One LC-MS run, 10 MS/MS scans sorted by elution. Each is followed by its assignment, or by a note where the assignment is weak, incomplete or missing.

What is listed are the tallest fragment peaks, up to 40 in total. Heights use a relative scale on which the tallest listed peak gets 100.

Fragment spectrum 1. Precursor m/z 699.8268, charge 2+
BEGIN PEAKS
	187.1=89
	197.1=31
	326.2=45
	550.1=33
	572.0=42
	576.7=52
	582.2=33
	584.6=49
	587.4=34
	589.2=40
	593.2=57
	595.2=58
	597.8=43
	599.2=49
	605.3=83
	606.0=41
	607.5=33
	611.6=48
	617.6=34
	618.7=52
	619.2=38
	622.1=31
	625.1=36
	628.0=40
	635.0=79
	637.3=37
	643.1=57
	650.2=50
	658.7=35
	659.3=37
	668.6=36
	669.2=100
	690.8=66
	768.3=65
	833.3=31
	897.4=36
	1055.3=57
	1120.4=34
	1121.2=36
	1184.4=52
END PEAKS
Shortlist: not identified

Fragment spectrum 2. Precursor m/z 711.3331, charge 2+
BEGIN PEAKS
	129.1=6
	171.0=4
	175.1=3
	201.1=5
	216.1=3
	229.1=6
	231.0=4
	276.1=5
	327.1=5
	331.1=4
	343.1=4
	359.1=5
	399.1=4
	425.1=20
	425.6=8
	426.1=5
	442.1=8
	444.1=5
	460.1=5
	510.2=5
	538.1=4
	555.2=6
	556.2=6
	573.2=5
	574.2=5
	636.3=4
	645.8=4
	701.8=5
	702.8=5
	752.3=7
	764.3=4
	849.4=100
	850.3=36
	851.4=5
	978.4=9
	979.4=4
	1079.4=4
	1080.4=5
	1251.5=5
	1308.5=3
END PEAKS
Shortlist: unassigned

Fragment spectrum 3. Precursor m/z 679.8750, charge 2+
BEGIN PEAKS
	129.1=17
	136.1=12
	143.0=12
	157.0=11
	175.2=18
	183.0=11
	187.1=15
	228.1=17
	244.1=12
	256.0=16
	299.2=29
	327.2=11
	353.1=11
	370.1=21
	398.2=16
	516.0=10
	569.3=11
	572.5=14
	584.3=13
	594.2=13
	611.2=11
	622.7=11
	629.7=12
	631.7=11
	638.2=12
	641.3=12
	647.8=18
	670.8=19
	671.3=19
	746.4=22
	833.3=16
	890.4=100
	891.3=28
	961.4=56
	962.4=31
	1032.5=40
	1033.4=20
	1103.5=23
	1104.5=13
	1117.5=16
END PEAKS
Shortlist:
#1 VGVAAAGSGTQVSVR, 0.99
Theoretical neutral mass: 1357.7314 Da | Mass error: +3.0 ppm | Backbone bonds with an ion: 8 of 14
What each peak is: y1 at 175.2; y7 at 746.4; y8 at 833.3; y9 at 890.4; y10 at 961.4; y11 at 1032.5; y12 at 1103.5; b2 at 157.0; b3 at 256.0; b4 at 327.2; b5 at 398.2; a2 at 129.1; a3 at 228.1; a4 at 299.2; a5 at 370.1; prec-H2O++ at 670.8; y9 M+1 at 891.3; y10 M+1 at 962.4; y11 M+1 at 1033.4; y12 M+1 at 1104.5

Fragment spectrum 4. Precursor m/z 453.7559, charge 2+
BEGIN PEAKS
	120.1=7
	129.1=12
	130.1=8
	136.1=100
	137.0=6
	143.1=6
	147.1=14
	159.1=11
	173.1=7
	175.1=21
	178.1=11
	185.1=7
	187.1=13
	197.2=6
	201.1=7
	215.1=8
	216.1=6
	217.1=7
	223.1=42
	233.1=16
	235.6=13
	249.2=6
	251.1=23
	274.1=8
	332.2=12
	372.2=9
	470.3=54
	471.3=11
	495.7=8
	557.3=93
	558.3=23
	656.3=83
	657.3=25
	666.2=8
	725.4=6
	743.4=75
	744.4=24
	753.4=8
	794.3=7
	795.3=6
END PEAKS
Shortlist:
#1 YSVSPVVR, 0.95
Theoretical neutral mass: 905.4971 Da | Mass error: +0.2 ppm | Backbone bonds with an ion: 6 of 7
What each peak is: y1 at 175.1; y2 at 274.1; y4 at 470.3; y4++ at 235.6; y5 at 557.3; y6 at 656.3; y7 at 743.4; y7++ at 372.2; b2 at 251.1; y7-H2O at 725.4; b2-H2O at 233.1; b3-H2O at 332.2; a2 at 223.1; y4 M+1 at 471.3; y5 M+1 at 558.3; y6 M+1 at 657.3; y7 M+1 at 744.4

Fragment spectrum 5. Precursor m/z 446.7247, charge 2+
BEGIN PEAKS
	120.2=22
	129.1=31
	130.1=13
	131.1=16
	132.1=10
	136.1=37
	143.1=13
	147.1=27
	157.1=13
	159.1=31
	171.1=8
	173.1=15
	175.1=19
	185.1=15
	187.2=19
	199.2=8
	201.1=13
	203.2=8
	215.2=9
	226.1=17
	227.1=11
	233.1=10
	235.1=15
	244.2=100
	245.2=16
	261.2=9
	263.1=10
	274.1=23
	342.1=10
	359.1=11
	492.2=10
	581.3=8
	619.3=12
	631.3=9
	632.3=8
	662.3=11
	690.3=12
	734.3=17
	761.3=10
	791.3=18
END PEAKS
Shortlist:
#1 TGDFLDPK, 0.98
Theoretical neutral mass: 891.4338 Da | Mass error: +1.2 ppm | Backbone bonds with an ion: 6 of 7
What each peak is: y1 at 147.1; y2 at 244.2; y3 at 359.1; y5 at 619.3; y6 at 734.3; y7 at 791.3; b2 at 159.1; b3 at 274.1; y1-H2O at 129.1; y2-H2O at 226.1; y3-NH3 at 342.1; b6-H2O at 631.3; a2 at 131.1; F immonium at 120.2

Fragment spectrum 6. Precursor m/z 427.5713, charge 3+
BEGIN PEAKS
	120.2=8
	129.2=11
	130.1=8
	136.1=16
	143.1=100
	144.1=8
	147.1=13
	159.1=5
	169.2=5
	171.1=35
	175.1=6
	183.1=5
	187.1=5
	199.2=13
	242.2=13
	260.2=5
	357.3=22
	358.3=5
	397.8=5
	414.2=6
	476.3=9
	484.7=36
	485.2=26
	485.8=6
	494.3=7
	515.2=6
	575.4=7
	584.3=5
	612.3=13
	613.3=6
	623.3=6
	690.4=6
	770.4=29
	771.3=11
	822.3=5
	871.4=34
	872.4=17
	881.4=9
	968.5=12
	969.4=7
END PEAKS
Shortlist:
#1 GLAAPTFEHPLK, 0.99
Theoretical neutral mass: 1279.6925 Da | Mass error: -0.3 ppm | Backbone bonds with an ion: 11 of 11
What each peak is: y1 at 147.1; y2 at 260.2; y3 at 357.3; y4 at 494.3; y5 at 623.3; y6 at 770.4; y7 at 871.4; y8 at 968.5; y8++ at 484.7; y11++ at 612.3; b2 at 171.1; b3 at 242.2; y1-H2O at 129.2; a2 at 143.1; F immonium at 120.2; y3 M+1 at 358.3; y6 M+1 at 771.3; y7 M+1 at 872.4; y8 M+1 at 969.4

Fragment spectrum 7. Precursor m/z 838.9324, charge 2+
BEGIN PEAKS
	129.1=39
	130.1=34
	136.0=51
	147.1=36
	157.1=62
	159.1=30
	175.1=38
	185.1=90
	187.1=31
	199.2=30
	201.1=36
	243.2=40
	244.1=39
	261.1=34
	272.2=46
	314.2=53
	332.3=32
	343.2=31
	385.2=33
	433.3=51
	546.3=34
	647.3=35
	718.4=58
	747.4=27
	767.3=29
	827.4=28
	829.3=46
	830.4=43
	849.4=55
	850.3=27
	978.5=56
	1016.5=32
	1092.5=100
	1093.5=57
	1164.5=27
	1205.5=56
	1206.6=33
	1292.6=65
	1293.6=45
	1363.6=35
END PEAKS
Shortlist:
#1 ALEASLNEMATITGQK, 0.99
Theoretical neutral mass: 1675.8451 Da | Mass error: +3.1 ppm | Backbone bonds with an ion: 13 of 15
What each peak is: y1 at 147.1; y3 at 332.3; y4 at 433.3; y5 at 546.3; y6 at 647.3; y7 at 718.4; y8 at 849.4; y9 at 978.5; y10 at 1092.5; y11 at 1205.5; y12 at 1292.6; y13 at 1363.6; b2 at 185.1; b3 at 314.2; b4 at 385.2; y1-H2O at 129.1; a2 at 157.1; y8 M+1 at 850.3; y10 M+1 at 1093.5; y11 M+1 at 1206.6; y12 M+1 at 1293.6

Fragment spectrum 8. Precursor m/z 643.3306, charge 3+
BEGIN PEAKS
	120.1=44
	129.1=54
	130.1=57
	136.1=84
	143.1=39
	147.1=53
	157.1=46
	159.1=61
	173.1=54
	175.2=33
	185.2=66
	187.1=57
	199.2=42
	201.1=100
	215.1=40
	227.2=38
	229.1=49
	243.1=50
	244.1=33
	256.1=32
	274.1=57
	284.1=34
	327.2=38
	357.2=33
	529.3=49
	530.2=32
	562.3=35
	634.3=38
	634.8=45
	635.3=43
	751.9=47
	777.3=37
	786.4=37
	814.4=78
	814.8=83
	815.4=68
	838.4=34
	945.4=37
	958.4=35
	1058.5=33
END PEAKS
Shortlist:
#1 (+42.01)-ALSLAHLGPAGTYSEEAAK, 0.90
Theoretical neutral mass: 1926.9687 Da | Mass error: +0.7 ppm | Backbone bonds with an ion: 6 of 18
What each peak is: y1 at 147.1; y6 at 634.3; y11++ at 562.3; y15++ at 751.9; b2 at 227.2; b6 at 635.3; y1-H2O at 129.1; a2 at 199.2; Y immonium at 136.1

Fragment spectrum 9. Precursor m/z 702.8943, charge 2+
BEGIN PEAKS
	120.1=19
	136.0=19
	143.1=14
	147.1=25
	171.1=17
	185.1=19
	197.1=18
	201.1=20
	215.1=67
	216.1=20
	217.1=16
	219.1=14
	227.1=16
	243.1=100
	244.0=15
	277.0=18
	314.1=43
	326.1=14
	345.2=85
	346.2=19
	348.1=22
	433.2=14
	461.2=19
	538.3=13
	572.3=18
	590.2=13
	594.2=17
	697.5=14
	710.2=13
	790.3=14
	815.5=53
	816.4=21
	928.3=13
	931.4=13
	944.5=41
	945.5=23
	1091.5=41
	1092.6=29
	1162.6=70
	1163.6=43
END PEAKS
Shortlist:
#1 GGKSMEDILTLLK, 0.80
What each peak is: y1 at 147.1; y7 at 815.5; y8 at 944.5; y9++ at 538.3; y10 at 1162.6; b3 at 243.1; b5 at 461.2; b6 at 590.2; b9 at 931.4; b6-H2O at 572.3; a3 at 215.1; a5 at 433.2; y7 M+1 at 816.4; y8 M+1 at 945.5; y10 M+1 at 1163.6

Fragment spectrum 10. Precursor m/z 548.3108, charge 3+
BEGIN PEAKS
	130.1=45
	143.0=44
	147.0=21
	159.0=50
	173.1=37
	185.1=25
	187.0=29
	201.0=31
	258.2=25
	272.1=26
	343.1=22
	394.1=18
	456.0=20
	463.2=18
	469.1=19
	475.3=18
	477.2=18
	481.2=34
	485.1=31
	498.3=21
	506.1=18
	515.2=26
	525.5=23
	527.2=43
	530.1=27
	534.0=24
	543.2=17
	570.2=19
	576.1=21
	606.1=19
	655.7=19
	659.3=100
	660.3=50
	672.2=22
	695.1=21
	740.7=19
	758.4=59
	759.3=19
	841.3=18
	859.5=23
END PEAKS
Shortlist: unknown

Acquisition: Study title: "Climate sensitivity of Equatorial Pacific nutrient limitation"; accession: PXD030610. Protein digestion was performed with trypsin. These spectra were measured on Orbitrap Fusion. Fragments were measured at unit resolution, so match them within 0.5 m/z.